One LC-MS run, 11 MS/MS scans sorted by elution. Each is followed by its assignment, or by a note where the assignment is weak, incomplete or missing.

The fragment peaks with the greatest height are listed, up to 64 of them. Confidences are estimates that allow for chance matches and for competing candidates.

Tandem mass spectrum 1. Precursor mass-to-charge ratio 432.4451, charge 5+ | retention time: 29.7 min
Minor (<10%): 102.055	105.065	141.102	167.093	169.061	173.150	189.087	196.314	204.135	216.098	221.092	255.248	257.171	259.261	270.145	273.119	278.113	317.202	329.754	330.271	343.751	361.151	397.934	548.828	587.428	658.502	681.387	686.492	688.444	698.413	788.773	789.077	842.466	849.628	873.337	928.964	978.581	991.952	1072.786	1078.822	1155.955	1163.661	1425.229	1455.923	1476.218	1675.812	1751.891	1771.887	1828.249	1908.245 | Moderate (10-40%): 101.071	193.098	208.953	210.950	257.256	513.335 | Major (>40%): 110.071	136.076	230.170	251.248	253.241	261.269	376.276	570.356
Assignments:
376.276	y1
513.335	y2
257.171	y2 2+
570.356	y3
698.413	y4
842.466	y6
587.428	b1
686.492	b2
343.751	b2 2+
548.828	b6 2+
681.387	y4-NH3
658.502	a2
193.098	int(GY-CO)
216.098	int(SQ)
221.092	int(GY)
273.119	int(GSQ)
278.113	int(GGY)
101.071	immonium Q
110.071	immonium H
136.076	immonium Y
230.170	whole tag
Candidate: (tmt)-K(tmt)VHSQ(deam)GGYGSQGHK(tmt), probability 90%
Protein: phenylalanine--tRNA ligase (MGAL_10B027960, A0A8B6EBF2)
Organism: Mytilus galloprovincialis

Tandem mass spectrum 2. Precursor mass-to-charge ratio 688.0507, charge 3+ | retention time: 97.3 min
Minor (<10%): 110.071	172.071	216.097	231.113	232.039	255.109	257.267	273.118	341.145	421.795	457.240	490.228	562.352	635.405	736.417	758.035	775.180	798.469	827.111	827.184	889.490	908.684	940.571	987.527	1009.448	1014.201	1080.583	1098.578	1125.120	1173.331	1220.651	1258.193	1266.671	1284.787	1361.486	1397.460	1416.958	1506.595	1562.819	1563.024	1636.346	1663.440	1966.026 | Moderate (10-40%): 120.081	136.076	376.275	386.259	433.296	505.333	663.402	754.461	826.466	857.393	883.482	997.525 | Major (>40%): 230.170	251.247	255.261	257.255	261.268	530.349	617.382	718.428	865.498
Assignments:
376.275	y1
433.296	y2
530.349	y3
617.382	y4
718.428	y5
865.498	y6
505.333	b2
562.352	b3
663.402	b4
826.466	b5
883.482	b6
997.525	b7
1098.578	b8
635.405	a4
798.469	a5
172.071	int(GN)
216.097	int(NT)
255.109	int(GNT-H2O)
273.118	int(GNT)
120.081	immonium F
136.076	immonium Y
230.170	whole tag
Candidate: FK(tmt)GTYGNTVFTSPGK(tmt), probability 99%

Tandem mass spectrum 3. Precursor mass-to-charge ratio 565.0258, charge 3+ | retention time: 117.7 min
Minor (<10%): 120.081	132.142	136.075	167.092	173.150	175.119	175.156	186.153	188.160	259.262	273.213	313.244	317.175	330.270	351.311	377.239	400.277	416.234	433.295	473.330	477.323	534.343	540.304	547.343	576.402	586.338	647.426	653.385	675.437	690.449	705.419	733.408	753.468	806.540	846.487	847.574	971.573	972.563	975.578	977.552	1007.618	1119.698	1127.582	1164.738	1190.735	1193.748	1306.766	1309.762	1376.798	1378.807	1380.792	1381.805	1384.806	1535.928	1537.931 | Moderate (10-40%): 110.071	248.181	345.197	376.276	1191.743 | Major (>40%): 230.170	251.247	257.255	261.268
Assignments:
376.276	y1
847.574	y3
1164.738	y6
345.197	b1
416.234	b2
586.338	b4
733.408	b5
846.487	b6
120.081	immonium F
230.170	whole tag
Candidate: (tmt)-N(deam)AIGFINK(tmt)K(tmt), probability 90%

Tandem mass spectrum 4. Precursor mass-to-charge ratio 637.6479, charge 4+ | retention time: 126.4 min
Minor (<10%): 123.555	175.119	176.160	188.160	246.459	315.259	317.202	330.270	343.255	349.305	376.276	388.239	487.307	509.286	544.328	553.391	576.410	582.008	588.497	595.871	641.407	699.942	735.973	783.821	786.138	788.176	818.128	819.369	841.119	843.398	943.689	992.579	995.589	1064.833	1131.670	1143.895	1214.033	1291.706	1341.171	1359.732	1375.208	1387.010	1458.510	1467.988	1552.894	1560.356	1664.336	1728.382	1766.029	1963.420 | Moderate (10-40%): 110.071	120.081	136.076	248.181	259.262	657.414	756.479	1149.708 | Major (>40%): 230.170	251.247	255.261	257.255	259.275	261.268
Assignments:
376.276	y1
1149.708	y6
317.202	b1
388.239	b2
487.307	b3
544.328	b4
657.414	b5
756.479	b6
699.942	b10 2+
230.170	whole tag
Candidate: (tmt)-SAVGIVIGK(tmt)N(deam)GDMIK(tmt)K(tmt), probability 75%

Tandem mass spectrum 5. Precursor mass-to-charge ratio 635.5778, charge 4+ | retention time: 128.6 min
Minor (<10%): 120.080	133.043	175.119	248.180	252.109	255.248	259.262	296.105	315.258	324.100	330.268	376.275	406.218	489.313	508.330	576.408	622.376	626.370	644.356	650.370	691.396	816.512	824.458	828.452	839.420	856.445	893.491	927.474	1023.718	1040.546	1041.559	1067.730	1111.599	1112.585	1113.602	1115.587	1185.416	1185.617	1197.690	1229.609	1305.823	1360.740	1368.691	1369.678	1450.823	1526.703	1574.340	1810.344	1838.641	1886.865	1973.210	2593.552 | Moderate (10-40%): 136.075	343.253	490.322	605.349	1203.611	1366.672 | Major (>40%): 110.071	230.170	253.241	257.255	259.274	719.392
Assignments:
376.275	y1
1197.690	y6
1360.740	y7
343.253	b1
490.322	b2
605.349	b3
719.392	b4
856.445	b5
839.420	b5-NH3
315.258	a1
691.396	a4
828.452	a5
110.071	immonium H
120.080	immonium F
133.043	immonium C(cam)
136.075	immonium Y
230.170	whole tag
Candidate: (tmt)-LFN(deam)NHC(cam)YYFSDDK(tmt)K(tmt), probability 98%
Protein: C-type lectin domain-containing protein (MGAL_10B066371, A0A8B6DQ42)
Organism: Mytilus galloprovincialis

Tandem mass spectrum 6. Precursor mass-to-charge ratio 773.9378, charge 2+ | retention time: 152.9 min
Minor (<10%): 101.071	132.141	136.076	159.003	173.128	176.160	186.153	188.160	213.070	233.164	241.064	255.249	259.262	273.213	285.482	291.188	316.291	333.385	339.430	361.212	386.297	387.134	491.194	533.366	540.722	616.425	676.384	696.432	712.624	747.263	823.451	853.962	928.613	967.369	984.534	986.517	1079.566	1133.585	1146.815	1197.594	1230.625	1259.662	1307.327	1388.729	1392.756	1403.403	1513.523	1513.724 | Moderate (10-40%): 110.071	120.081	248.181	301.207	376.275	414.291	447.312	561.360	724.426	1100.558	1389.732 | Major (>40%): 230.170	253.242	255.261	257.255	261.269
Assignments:
376.275	y1
447.312	y2
676.384	y4
823.451	y5
986.517	y6
1133.585	y7
301.207	b1
414.291	b2
561.360	b3
724.426	b4
1100.558	b7
273.213	a1
386.297	a2
533.366	a3
696.432	a4
120.081	immonium F
136.076	immonium Y
230.170	whole tag
Candidate: (tmt)-ALFYFNDAK(tmt), probability 99%

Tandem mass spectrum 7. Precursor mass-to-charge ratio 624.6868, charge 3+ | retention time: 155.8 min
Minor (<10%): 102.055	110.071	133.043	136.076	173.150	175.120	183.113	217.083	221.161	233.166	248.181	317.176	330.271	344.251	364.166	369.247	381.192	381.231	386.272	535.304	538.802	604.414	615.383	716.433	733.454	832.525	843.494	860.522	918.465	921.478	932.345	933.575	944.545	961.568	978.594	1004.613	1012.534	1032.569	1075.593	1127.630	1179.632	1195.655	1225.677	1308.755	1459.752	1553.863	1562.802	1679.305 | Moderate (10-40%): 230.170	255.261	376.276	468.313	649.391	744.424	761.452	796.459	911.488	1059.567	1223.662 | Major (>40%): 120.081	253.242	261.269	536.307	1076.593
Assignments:
376.276	y1
536.307	y2
649.391	y3
796.459	y4
911.488	y5
1012.534	y6
386.272	b1
761.452	b4
381.231	b4 2+
860.522	b5
961.568	b6
1076.593	b7
538.802	b7 2+
1223.662	b8
468.313	b2-NH3
615.383	b3-NH3
744.424	b4-NH3
843.494	b5-NH3
944.545	b6-NH3
1059.567	b7-NH3
604.414	a3
733.454	a4
832.525	a5
933.575	a6
217.083	int(TD)
102.055	immonium E
120.081	immonium F
133.043	immonium C(cam)
230.170	whole tag
Candidate: (tmt)-RVFEVTDFLC(cam)K(tmt), probability 99%

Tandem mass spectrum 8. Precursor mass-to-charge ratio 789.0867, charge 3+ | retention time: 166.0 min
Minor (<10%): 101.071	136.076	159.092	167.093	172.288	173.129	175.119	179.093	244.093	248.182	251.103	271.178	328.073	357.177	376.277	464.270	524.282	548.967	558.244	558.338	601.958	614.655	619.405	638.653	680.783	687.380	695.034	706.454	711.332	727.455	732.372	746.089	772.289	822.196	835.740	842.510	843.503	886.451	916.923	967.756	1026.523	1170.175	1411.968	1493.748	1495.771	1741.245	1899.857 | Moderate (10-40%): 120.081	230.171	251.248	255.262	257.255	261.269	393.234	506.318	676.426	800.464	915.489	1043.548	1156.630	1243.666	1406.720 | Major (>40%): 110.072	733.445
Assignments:
175.119	y1
558.338	y5
687.380	y6
800.464	y7
915.489	y8
1043.548	y9
1156.630	y10
1243.666	y11
1406.720	y12
393.234	b1
506.318	b2
619.405	b3
676.426	b4
733.445	b5
271.178	y2-NH3
1026.523	y9-NH3
244.093	int(QD)
251.103	int(SY)
357.177	int(LQD)
101.071	immonium Q
110.072	immonium H
136.076	immonium Y
230.171	whole tag
Candidate: (tmt)-YIIGGHSYSLQDIENGVLR with an M+2 precursor, probability 90%
Protein: DEP domain-containing protein (MGAL_10B033962, A0A8B6E0F9)
Organism: Mytilus galloprovincialis

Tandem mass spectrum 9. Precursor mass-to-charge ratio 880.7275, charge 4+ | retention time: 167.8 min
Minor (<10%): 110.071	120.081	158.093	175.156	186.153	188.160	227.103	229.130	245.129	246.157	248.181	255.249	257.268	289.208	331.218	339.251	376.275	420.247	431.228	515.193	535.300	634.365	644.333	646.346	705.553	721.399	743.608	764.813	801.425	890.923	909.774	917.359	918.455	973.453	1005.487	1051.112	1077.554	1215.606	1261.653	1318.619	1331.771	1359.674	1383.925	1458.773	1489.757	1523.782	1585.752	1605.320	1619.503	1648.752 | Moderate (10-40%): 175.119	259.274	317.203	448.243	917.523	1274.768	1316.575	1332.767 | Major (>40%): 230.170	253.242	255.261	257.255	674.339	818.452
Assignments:
175.119	y1
246.157	y2
535.300	y5
634.365	y6
721.399	y7
818.452	y8
917.523	y9
1274.768	y10
317.203	b1
448.243	b2
674.339	b4
918.455	b6
1005.487	b7
158.093	y1-NH3
229.130	y2-NH3
801.425	y8-NH3
1215.606	b9-NH3
289.208	a1
420.247	a2
646.346	a4
227.103	int(PE)
245.129	int(PF)
431.228	int(PSVF)
120.081	immonium F
230.170	whole tag
Candidate: (tmt)-SMPEPFSARNQLSELDNVK(tmt)VPSVFAAAR with an M+1 precursor, probability 90%
Protein: Tektin (MGAL_10B026084, A0A8B6GHQ1)
Organism: Mytilus galloprovincialis

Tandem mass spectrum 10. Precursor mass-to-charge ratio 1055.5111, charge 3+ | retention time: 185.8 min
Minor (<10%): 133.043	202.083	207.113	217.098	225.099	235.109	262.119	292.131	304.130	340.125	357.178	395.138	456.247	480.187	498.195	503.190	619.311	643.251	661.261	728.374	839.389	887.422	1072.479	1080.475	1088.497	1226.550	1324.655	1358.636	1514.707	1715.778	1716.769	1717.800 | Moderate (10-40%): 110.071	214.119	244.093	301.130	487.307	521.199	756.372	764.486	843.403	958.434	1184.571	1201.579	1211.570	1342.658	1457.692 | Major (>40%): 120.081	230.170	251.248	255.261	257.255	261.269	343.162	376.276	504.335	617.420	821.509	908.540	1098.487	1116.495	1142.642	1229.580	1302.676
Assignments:
376.276	y1
504.335	y2
617.420	y3
764.486	y4
821.509	y5
908.540	y6
1142.642	y8
1302.676	y9
214.119	b2
343.162	b3
456.247	b4
619.311	b5
756.372	b6
843.403	b7
958.434	b8
1116.495	b10
1229.580	b11
1342.658	b12
1457.692	b13
1514.707	b14
1715.778	b16
487.307	y2-NH3
1098.487	b10-H2O
1211.570	b11-H2O
1324.655	b12-H2O
728.374	a6
1088.497	a10
1201.579	a11
202.083	int(SN)
207.113	int(SF-CO)
217.098	int(SF-H2O)
225.099	int(HS)
235.109	int(SF)
244.093	int(NE)
262.119	int(NF)
292.131	int(FSG)
301.130	int(YH)
340.125	int(HSD)
357.178	int(NEI)
395.138	int(FC(cam)S)
503.190	int(YHSD)
110.071	immonium H
120.081	immonium F
133.043	immonium C(cam)
230.170	whole tag
1716.769	b16 13C
Candidate: VNEIYHSDGTLLDGSNFC(cam)SFSGFLQK(tmt), probability 99%
Protein: C1q domain-containing protein (MGAL_10B058542, A0A8B6DVP0)
Organism: Mytilus galloprovincialis

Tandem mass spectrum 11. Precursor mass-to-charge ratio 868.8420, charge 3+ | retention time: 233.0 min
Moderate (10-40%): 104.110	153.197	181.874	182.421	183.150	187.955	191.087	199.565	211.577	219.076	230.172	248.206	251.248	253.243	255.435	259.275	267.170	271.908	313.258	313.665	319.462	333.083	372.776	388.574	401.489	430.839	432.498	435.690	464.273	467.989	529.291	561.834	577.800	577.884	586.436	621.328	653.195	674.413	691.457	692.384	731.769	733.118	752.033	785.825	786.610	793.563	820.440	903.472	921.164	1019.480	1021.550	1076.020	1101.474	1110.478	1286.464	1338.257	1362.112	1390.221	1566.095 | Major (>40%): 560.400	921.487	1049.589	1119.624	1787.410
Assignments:
560.400	y3
1049.589	y8
464.273	b2
692.384	b4
820.440	b5
921.487	b6
1119.624	b8
903.472	b6-H2O
230.172	whole tag
Candidate: (tmt)-AYLDQTVVPILLN(deam)GMSVLAK(tmt), probability 40%

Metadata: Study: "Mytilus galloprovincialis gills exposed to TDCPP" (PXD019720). Organism: Mytilus galloprovincialis. The sample: run type: fraction series; material: gills; mixed conditions: control, solvent control (acetone) and TDCPP 10 µg/L at 7 and 28 days; extract: high pH reversed-phase peptide fraction; fraction: fraction 7. Proteins were proteolysed with trypsin. Instrument | LTQ Orbitrap Elite.